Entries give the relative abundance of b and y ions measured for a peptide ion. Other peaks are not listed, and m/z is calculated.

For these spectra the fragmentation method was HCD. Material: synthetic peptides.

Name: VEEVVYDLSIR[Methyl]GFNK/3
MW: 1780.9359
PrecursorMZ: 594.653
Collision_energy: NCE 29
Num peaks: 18
147.113 6 y1
229.118 100 b2
261.156 6 y2
358.161 46 b3
457.229 13 b4
474.785 19 y8^2
532.298 16 y9^2
613.830 74 y10^2
635.362 5 y5
663.364 95 y11^2
712.898 51 y12^2
777.420 92 y13^2
835.478 21 y7
841.941 37 y14^2
948.562 19 y8
1063.589 26 y9
1226.653 30 y10
1325.721 6 y11

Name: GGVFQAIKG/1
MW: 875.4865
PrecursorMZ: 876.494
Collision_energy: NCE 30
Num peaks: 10
204.134 26 y2
214.119 28 b3
317.218 13 y3
361.187 26 b4
388.255 28 y4
489.246 21 b5
516.314 10 y5
560.283 100 b6
663.382 16 y6
673.367 31 b7

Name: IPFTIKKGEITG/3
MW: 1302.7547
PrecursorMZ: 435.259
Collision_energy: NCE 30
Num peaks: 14
177.087 43 y2
211.144 10 b2
290.171 3 y3
459.260 6 b4
473.782 8 y9^2
507.803 30 b9^2
547.316 23 y10^2
595.843 100 y11^2
604.330 9 y6
732.425 14 y7
845.509 9 y8
946.557 23 y9
1014.598 9 b9
1093.625 7 y10

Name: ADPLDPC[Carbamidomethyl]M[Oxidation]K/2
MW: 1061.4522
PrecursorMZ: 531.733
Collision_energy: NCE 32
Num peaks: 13
147.113 3 y1
187.071 13 b2
284.124 7 b3
294.148 8 y2
390.175 2 y6^2
438.701 100 y7^2
454.179 6 y3
496.215 2 y8^2
512.235 2 b5
551.232 96 y4
666.259 45 y5
779.343 23 y6
876.395 19 y7

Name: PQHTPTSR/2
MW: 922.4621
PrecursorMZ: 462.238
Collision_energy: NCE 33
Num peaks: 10
175.119 11 y1
226.119 36 b2
262.151 3 y2
349.683 25 y6^2
363.178 11 b3
413.712 5 y7^2
460.251 79 y4
561.299 55 y5
698.358 100 y6
826.417 14 y7

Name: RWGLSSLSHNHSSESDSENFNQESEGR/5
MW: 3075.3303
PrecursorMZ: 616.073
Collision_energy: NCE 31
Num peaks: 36
175.119 10 y1
232.140 33 y2
361.183 18 y3
400.209 6 b3
410.183 5 y7^2
425.883 4 b11^3
444.240 2 b8^2
448.215 100 y4
483.904 2 b13^3
513.293 7 b4
526.918 15 b14^3
555.929 8 b15^3
569.791 6 b10^2
577.258 78 y5
594.271 60 b16^3
600.325 3 b5
623.282 46 b17^3
638.321 15 b11^2
666.296 19 b18^3
681.837 11 b12^2
687.357 12 b6
704.311 47 b19^3
705.316 60 y6
725.353 3 b13^2
753.333 12 b20^3
789.874 26 b14^2
791.348 3 b21^3
800.441 8 b7
819.359 30 y7
833.390 8 b15^2
887.473 8 b8
890.904 45 b16^2
934.420 20 b17^2
966.428 3 y8
998.941 34 b18^2
1055.962 25 b19^2

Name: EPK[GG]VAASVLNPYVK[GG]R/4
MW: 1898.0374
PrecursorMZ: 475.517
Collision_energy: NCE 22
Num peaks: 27
175.119 6 y1
258.666 4 y3^2
355.695 3 b6^2
388.724 87 y5^2
397.228 8 y9^3
417.257 43 y2
420.907 4 y10^3
444.586 5 y11^3
445.746 19 y6^2
448.745 3 b8^2
502.288 26 y7^2
505.287 7 b9^2
516.325 100 y3
551.822 12 y8^2
562.309 18 b10^2
568.309 4 b4
595.338 40 y9^2
610.835 6 b11^2
630.857 35 y10^2
639.346 5 b5
666.375 15 y11^2
679.389 14 y4
692.367 19 b12^2
776.441 76 y5
890.484 21 y6
896.484 8 b8
1003.568 9 y7

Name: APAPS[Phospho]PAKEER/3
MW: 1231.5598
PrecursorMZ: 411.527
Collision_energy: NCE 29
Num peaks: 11
169.097 100 b2
175.119 39 y1
240.134 16 b3
304.162 39 y2
365.198 83 y6^2
433.204 39 y3
497.224 93 y8^2
532.742 65 y9^2
561.299 48 y4
632.336 28 y5
729.389 80 y6

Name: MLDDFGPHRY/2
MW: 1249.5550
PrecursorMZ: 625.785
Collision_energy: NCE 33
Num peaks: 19
182.081 4 y1
245.132 24 b2
315.161 5 y5^2
338.182 18 y2
360.159 11 b3
388.696 13 y6^2
446.209 6 y7^2
475.186 11 b4
475.241 5 y3
503.723 12 y8^2
535.248 3 b9^2
560.265 15 y9^2
572.294 35 y4
629.315 78 y5
776.384 76 y6
891.411 41 y7
913.387 2 b8
1006.438 100 y8
1119.522 25 y9

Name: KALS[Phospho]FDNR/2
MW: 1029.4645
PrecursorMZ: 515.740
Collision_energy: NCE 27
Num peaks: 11
175.119 11 y1
200.139 13 b2
289.162 100 y2
313.223 9 b3
404.189 8 y3
416.173 3 y6^2
551.257 17 y4
718.256 12 y5
742.317 31 b6
831.340 13 y6
902.377 15 y7

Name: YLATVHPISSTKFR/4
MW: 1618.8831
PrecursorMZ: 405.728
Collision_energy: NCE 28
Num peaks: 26
175.119 6 y1
225.645 2 y3^2
276.169 4 y4^2
277.155 16 b2
312.515 9 y8^3
319.685 4 y5^2
322.187 15 y2
358.201 32 y9^3
363.201 11 y6^2
391.224 14 y10^3
419.743 5 y7^2
424.907 24 y11^3
448.586 82 y12^3
450.282 13 y3
468.269 100 y8^2
486.281 9 y13^3
536.799 73 y9^2
548.308 1 b5
551.330 10 y4
586.333 15 y10^2
636.857 38 y11^2
638.362 12 y5
672.375 34 y12^2
725.394 37 y6
838.478 9 y7
935.531 54 y8